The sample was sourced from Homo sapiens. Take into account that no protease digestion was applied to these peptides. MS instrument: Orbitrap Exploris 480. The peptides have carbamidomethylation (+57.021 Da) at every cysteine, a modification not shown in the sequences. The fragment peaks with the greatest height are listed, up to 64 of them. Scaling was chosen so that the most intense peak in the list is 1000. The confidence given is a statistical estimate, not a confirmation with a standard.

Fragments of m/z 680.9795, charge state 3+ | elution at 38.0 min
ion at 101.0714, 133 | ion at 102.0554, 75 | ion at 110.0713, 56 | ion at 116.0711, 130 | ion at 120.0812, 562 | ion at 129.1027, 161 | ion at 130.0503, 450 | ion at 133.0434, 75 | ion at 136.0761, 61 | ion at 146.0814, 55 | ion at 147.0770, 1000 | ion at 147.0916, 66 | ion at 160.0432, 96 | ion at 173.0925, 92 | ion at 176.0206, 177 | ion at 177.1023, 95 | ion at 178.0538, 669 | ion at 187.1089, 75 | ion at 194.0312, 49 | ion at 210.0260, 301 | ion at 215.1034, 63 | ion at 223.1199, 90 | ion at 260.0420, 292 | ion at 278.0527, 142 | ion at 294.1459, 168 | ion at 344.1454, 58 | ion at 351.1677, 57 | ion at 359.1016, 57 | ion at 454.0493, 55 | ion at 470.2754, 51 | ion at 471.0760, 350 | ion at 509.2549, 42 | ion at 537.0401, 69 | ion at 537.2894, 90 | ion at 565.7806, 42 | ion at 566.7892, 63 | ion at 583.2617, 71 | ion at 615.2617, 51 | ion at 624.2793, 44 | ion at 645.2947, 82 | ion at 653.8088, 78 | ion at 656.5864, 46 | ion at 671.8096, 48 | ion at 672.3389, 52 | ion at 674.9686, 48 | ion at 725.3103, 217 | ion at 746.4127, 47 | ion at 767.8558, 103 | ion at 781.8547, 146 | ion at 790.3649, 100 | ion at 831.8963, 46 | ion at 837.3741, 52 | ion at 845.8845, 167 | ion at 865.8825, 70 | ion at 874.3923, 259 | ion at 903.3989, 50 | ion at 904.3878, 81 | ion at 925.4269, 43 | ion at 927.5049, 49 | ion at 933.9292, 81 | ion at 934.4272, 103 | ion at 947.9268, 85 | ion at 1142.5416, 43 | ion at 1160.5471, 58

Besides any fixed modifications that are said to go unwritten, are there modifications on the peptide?
No, nothing to report.

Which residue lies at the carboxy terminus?
Q, that is, glutamine.

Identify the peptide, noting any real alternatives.
DVVRKEAESCDCLQGFQ
Est. probability: 0.99

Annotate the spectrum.
147.0770 (y1), 294.1459 (y2), 351.1677 (y3), 215.1034 (b2), 470.2754 (b4), 645.2947 (b11 2+), 725.3103 (b12 2+), 781.8547 (b13 2+), 845.8845 (b14 2+), 874.3923 (b15 2+), 947.9268 (b16 2+), 130.0503 (y1-NH3), 837.3741 (b14-NH3 2+), 865.8825 (b15-NH3 2+), 187.1089 (a2), 674.9686 (prec-H2O 3+), 101.0714 (imm Q), 102.0554 (imm E), 120.0812 (imm F), 133.0434 (imm C(cam))

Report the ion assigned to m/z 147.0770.
m/z 147.0770 corresponds to y1, i.e. the last residue (Q), charge 1+.

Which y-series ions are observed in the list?
y1, y2 and y3.